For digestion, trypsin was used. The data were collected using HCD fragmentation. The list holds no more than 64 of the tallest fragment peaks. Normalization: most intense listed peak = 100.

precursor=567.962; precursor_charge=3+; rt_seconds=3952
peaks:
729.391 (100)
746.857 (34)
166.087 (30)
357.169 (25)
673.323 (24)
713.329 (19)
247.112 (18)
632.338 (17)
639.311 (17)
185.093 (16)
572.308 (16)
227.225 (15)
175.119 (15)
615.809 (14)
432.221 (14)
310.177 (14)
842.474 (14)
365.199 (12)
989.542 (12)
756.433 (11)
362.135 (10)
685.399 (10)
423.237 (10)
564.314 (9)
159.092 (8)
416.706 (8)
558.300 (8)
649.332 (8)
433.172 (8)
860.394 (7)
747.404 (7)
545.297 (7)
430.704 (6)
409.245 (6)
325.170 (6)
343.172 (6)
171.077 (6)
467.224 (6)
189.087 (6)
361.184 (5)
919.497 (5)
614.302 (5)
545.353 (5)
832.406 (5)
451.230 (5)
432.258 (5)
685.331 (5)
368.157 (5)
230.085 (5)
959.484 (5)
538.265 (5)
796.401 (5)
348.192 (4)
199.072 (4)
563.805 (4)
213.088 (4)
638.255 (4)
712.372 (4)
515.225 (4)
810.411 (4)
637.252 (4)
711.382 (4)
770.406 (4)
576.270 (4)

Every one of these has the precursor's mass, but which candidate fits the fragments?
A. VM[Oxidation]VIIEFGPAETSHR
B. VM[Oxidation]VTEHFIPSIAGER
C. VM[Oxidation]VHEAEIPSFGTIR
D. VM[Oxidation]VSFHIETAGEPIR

Choice B (VM[Oxidation]VTEHFIPSIAGER).

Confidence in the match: 0.99
What each peak is:
175.12  y1 +R
361.18  y3 +GE
432.22  y4 +A
632.34  y6 +SI
729.39  y7 +P
365.20  y7^2+
842.47  y8 +I
989.54  y9 +F
563.81  y10^2+ +H
247.11  b2 +VM[Oxidation]
576.27  b5 +VTE
713.33  b6 +H
357.17  b6^2+
860.39  b7 +F
430.70  b7^2+
343.17  y3-18
711.38  y7-18
649.33  b6-64
796.40  b7-64
685.33  a6
832.41  a7
185.09  int. PS
368.16  int. TEH
467.22  int. VTEH
515.23  int. TEHF
Looks chimeric with: ESYAIYVYK, 2+, precursor 568.29. Ions: y2 310.18, y3 409.25, y4 572.31, y6 756.43, y7 919.50